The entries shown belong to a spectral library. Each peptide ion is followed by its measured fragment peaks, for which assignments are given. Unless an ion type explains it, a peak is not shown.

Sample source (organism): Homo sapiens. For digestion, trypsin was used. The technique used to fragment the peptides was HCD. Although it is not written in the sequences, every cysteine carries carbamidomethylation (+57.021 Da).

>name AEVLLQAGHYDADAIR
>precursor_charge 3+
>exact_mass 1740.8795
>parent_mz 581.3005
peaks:
101.071 | 21% <immonium Q>;
102.055 | 43% <immonium E>;
110.072 | 28% <immonium H>;
136.076 | 33% <immonium Y>;
173.092 | 77% <a2>;
175.119 | 73% <y1>;
201.087 | 100% <b2>;
300.155 | 38% <b3>;
358.151 | 41% <int(GHY)>;
359.240 | 68% <y3>;
545.302 | 22% <y5>;
599.783 | 24% <y11-18(2+)>;
600.278 | 32% <y11-17(2+)>;
665.333 | 40% <y12(2+)>;
721.875 | 38% <y13(2+)>;
823.391 | 34% <y7>;
1017.468 | 34% <y9>;
1088.514 | 43% <y10>
END
Confidence: 0.99

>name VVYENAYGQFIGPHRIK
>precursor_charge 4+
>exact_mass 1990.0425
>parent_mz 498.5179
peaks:
101.071 | 4% <immonium Q>;
110.072 | 10% <immonium H>;
120.081 | 19% <immonium F>;
129.102 | 23% <y1-18>;
130.086 | 9% <y1-17>;
136.076 | 100% <immonium Y>;
147.112 | 13% <y1>;
171.149 | 21% <a2>;
186.087 | 18% <int(NA)>;
199.144 | 9% <b2>;
235.118 | 14% <int(PH)>;
260.196 | 4% <y2>;
265.118 | 8% <int(YE-28)>;
293.111 | 9% <int(YE)>;
325.706 | 4% <y5(2+)>;
333.155 | 9% <int(GQF)>;
349.150 | 4% <int(NAY)>;
354.218 | 8% <y6(2+)>;
407.154 | 8% <int(YEN)>;
410.761 | 7% <y7(2+)>;
478.192 | 5% <int(YENA)>;
484.295 | 12% <y8(2+)>;
539.812 | 7% <y9-17(2+)>;
568.318 | 3% <y10-17(2+)>;
576.834 | 41% <y10(2+)>;
605.291 | 6% <b5>;
650.407 | 11% <y5>;
658.368 | 17% <y11(2+)>;
676.328 | 9% <b6>;
707.430 | 29% <y6>;
750.902 | 5% <y13(2+)>;
806.911 | 4% <y14-17(2+)>;
820.514 | 8% <y7>;
967.582 | 9% <y8>
END
Confidence: 0.99

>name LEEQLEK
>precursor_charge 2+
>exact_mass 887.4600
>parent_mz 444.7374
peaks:
101.071 | 8% <immonium Q>;
102.055 | 46% <immonium E>;
129.102 | 72% <y1-18>;
130.086 | 17% <y1-17>;
147.113 | 34% <y1>;
215.139 | 76% <a2>;
243.133 | 35% <b2>;
258.144 | 15% <y2-18>;
276.154 | 14% <y2>;
517.296 | 29% <y4>;
628.328 | 12% <y5-18>;
646.340 | 80% <y5>;
775.383 | 100% <y6>
END
Confidence: 0.95

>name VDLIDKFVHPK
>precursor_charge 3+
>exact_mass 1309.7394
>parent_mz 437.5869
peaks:
110.071 | 26% <immonium H>;
120.081 | 22% <immonium F>;
129.102 | 66% <y1-18>;
130.086 | 13% <y1-17>;
147.113 | 21% <y1>;
187.107 | 26% <a2>;
199.180 | 32% <int(LI-28)>;
201.123 | 58% <int(DL-28)>;
215.102 | 29% <b2>;
226.154 | 25% <y2-18>;
227.174 | 8% <int(LI)>;
229.118 | 33% <int(DL)>;
235.119 | 7% <int(HP)>;
237.134 | 6% <int(VH)>;
244.127 | 9% <int(DK)>;
244.165 | 100% <y2>;
328.184 | 8% <b3>;
342.201 | 7% <int(DLI)>;
363.211 | 7% <y3-18>;
369.719 | 5% <y6-17(2+)>;
378.230 | 9% <y6(2+)>;
381.225 | 21% <y3>;
384.204 | 21% <int(FVH)>;
435.747 | 20% <y7(2+)>;
457.229 | 5% <int(DLID)>;
480.291 | 8% <y4>;
483.279 | 6% <y8-18(2+)>;
492.286 | 40% <y8(2+)>;
512.297 | 8% <int(KFVH)>;
548.829 | 28% <y9(2+)>;
597.333 | 10% <y10-18(2+)>;
597.833 | 11% <y10-17(2+)>;
606.342 | 75% <y10(2+)>;
755.456 | 22% <y6>;
831.455 | 11% <b7>;
870.481 | 52% <y7>;
983.554 | 14% <y8>
END
Confidence: 0.99

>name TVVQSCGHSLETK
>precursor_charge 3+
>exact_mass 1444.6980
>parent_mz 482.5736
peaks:
101.071 | 11% <immonium Q>;
110.072 | 5% <immonium H>;
129.102 | 18% <y1-18>;
130.086 | 8% <y1-17>;
147.113 | 14% <y1>;
173.128 | 100% <a2>;
183.113 | 2% <b2-18>;
195.088 | 2% <int(GH)>;
200.140 | 1% <int(VQ-28)>;
201.123 | 27% <b2>;
216.098 | 2% <int(QS)>;
228.134 | 14% <int(VQ)>;
230.150 | 3% <y2-18>;
248.160 | 16% <y2>;
297.155 | 2% <int(VQS-18)>;
315.165 | 2% <int(VQS)>;
359.193 | 1% <y3-18>;
377.205 | 3% <y3>;
466.217 | 3% <y8(2+)>;
490.287 | 2% <y4>;
500.731 | 2% <y9-18(2+)>;
509.734 | 12% <y9(2+)>;
564.759 | 14% <y10-18(2+)>;
565.252 | 25% <y10-17(2+)>;
573.763 | 8% <y10(2+)>;
577.320 | 6% <y5>;
614.287 | 3% <y11-18(2+)>;
623.299 | 17% <y11(2+)>;
714.379 | 3% <y6>;
771.399 | 4% <y7>;
931.431 | 5% <y8>;
1000.451 | 3% <y9-18>;
1018.461 | 25% <y9>;
1129.488 | 1% <y10-17>
END
Confidence: 0.99

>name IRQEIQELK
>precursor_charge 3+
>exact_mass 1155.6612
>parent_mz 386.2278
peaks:
101.071 | 12% <immonium Q>;
102.055 | 18% <immonium E>;
129.102 | 49% <y1-18>;
130.086 | 24% <y1-17>;
147.113 | 45% <y1>;
230.113 | 7% <int(QE-28)>;
240.097 | 15% <int(QE-18)>;
242.186 | 7% <y2-18>;
253.165 | 20% <b2-17>;
258.108 | 13% <int(QE)>;
260.196 | 37% <y2>;
264.150 | 4% <b4(2+)>;
270.192 | 15% <b2>;
353.181 | 8% <int(QEI-18)>;
370.257 | 4% <a3>;
371.192 | 9% <int(QEI)>;
371.228 | 16% <y3-18>;
389.239 | 7% <y3>;
398.250 | 20% <b3>;
414.209 | 5% <int(RQE)>;
499.294 | 33% <a4>;
500.269 | 39% <y4-17>;
509.282 | 6% <b4-18>;
510.267 | 9% <b4-17>;
517.297 | 26% <y4>;
522.295 | 12% <y8(2+)>;
527.293 | 100% <b4>;
622.366 | 4% <b5-18>;
630.382 | 5% <y5>;
640.378 | 11% <b5>
END
Confidence: 0.99